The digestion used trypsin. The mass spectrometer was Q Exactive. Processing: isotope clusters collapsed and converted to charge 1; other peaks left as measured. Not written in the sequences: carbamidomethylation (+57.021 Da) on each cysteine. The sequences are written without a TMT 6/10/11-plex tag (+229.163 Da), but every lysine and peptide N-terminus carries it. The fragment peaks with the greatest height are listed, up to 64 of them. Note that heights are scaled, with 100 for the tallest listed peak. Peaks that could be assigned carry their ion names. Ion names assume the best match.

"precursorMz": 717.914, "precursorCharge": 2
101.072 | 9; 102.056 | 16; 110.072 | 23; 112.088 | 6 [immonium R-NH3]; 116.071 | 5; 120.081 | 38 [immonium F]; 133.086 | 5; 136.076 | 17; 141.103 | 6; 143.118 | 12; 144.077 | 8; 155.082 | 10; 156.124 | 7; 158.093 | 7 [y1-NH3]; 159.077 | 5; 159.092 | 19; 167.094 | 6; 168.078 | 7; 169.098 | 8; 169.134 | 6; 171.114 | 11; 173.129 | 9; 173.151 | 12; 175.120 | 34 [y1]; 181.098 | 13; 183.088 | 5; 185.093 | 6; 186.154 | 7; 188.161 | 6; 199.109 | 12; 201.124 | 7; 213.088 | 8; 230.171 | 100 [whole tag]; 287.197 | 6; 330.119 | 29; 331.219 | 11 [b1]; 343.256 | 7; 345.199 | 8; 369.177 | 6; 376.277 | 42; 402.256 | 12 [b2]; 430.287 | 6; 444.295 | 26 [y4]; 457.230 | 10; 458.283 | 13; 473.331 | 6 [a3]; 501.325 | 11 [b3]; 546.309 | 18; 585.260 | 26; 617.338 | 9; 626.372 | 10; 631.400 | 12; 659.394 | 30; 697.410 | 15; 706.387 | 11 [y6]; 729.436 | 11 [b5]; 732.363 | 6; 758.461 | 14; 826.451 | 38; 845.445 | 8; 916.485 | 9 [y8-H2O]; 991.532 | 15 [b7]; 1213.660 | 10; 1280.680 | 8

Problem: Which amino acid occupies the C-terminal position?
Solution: Arginine (R)

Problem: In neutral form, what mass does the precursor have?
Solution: Result 1433.813 Da; calc: (m/z − 1.00728) × 2.

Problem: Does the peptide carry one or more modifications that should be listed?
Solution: Modifications to report: none.

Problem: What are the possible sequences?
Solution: TAVIDFDVGLR [almost certain]

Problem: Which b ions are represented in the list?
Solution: b1, b2, b3, b5 and b7.